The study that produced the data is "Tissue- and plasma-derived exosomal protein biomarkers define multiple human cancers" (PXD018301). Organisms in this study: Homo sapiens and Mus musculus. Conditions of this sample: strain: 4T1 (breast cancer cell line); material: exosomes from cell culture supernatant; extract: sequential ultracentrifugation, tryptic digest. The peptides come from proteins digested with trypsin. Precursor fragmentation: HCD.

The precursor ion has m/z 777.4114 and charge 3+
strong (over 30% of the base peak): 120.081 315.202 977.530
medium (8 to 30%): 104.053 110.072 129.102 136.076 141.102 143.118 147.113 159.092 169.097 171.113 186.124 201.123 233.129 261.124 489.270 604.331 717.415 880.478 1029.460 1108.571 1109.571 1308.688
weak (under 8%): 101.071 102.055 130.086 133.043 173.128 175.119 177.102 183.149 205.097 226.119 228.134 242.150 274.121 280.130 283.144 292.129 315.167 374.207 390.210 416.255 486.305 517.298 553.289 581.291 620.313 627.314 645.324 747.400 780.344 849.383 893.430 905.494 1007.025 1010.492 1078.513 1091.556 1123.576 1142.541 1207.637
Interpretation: IGFGSFVEK[Carbamidomethyl]TVMPYISTTPAK
Certainty: 0.50
Not ruled out: [Carbamidomethyl]-IGFGSFVEKTVMPYISTTPAK (0.30); IGFGSFVE[Carbamidomethyl]KTVMPYISTTPAK (0.10)
Precursor neutral mass: 2329.212 Da
Matched peaks (best match):
ion	m/z
F immonium	120.081
y9	977.530
y3	315.202
y6	604.331
y10 13C	1109.571
b2	171.113
Y immonium	136.076
y10	1108.571
y7	717.415
internal PY	261.124
a2	143.118
y1	147.113
internal PY-CO	233.129
y9++	489.270
y1-H2O	129.102
y8	880.478
M immonium	104.053
internal PA	169.097
internal PA-CO	141.102
y2-NH3	201.123
y12	1308.688
y4	416.255
y1-NH3	130.086
internal GF	205.097
internal PYI	374.207
internal GF-CO	177.102
E immonium	102.055
y11	1207.637
b10-H2O++	553.289
y5	517.298
y13++	747.400
internal FGS	292.129
internal FGS-H2O	274.121
b10	1123.576
y18++	1007.025
internal EK[Carbamidomethyl]	315.167